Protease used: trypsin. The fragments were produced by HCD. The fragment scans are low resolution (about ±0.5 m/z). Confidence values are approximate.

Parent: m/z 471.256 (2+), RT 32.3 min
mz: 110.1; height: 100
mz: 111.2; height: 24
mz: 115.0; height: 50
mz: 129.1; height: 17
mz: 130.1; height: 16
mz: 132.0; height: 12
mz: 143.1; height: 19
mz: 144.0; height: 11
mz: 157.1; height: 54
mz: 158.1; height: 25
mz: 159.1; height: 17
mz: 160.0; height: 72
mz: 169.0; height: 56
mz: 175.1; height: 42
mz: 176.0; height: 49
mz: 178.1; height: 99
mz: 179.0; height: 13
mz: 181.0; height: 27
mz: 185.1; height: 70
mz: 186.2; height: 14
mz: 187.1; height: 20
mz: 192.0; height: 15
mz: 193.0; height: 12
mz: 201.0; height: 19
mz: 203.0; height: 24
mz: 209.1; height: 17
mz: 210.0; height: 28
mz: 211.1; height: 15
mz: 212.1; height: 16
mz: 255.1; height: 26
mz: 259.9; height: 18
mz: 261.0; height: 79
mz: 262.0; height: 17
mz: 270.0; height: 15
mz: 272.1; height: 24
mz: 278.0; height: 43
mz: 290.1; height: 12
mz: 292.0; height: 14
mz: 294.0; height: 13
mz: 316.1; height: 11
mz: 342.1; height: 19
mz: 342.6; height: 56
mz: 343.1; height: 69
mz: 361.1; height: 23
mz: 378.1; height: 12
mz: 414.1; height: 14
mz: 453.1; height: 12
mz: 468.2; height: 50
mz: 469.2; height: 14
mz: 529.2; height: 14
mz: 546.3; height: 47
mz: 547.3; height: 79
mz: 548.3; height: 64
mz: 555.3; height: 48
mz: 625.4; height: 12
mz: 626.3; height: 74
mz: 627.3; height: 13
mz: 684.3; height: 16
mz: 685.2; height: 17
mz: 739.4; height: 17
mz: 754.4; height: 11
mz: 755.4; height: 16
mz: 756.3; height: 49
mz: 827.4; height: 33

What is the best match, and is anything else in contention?
SDLASPVPR (confidence 99%)

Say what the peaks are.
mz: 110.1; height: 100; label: ?
mz: 111.2; height: 24; label: ?
mz: 115.0; height: 50; label: ?
mz: 129.1; height: 17; label: ?
mz: 130.1; height: 16; label: ?
mz: 132.0; height: 12; label: ?
mz: 143.1; height: 19; label: ?
mz: 144.0; height: 11; label: ?
mz: 157.1; height: 54; label: y1-H2O
mz: 158.1; height: 25; label: ?
mz: 159.1; height: 17; label: ?
mz: 160.0; height: 72; label: ?
mz: 169.0; height: 56; label: ?
mz: 175.1; height: 42; label: y1 or a2
mz: 176.0; height: 49; label: ?
mz: 178.1; height: 99; label: ?
mz: 179.0; height: 13; label: ?
mz: 181.0; height: 27; label: ?
mz: 185.1; height: 70; label: b2-H2O
mz: 186.2; height: 14; label: ?
mz: 187.1; height: 20; label: ?
mz: 192.0; height: 15; label: ?
mz: 193.0; height: 12; label: ?
mz: 201.0; height: 19; label: ?
mz: 203.0; height: 24; label: b2
mz: 209.1; height: 17; label: ?
mz: 210.0; height: 28; label: ?
mz: 211.1; height: 15; label: ?
mz: 212.1; height: 16; label: ?
mz: 255.1; height: 26; label: y2-NH3
mz: 259.9; height: 18; label: ?
mz: 261.0; height: 79; label: ?
mz: 262.0; height: 17; label: ?
mz: 270.0; height: 15; label: ?
mz: 272.1; height: 24; label: y2
mz: 278.0; height: 43; label: y5 2+
mz: 290.1; height: 12; label: ?
mz: 292.0; height: 14; label: ?
mz: 294.0; height: 13; label: ?
mz: 316.1; height: 11; label: b3
mz: 342.1; height: 19; label: ?
mz: 342.6; height: 56; label: ?
mz: 343.1; height: 69; label: ?
mz: 361.1; height: 23; label: ?
mz: 378.1; height: 12; label: ?
mz: 414.1; height: 14; label: ?
mz: 453.1; height: 12; label: ?
mz: 468.2; height: 50; label: y4
mz: 469.2; height: 14; label: y4 isotope
mz: 529.2; height: 14; label: ?
mz: 546.3; height: 47; label: ?
mz: 547.3; height: 79; label: ?
mz: 548.3; height: 64; label: ?
mz: 555.3; height: 48; label: y5
mz: 625.4; height: 12; label: ?
mz: 626.3; height: 74; label: y6
mz: 627.3; height: 13; label: y6 isotope
mz: 684.3; height: 16; label: ?
mz: 685.2; height: 17; label: ?
mz: 739.4; height: 17; label: y7
mz: 754.4; height: 11; label: ?
mz: 755.4; height: 16; label: ?
mz: 756.3; height: 49; label: ?
mz: 827.4; height: 33; label: ?

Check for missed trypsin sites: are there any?
No, none.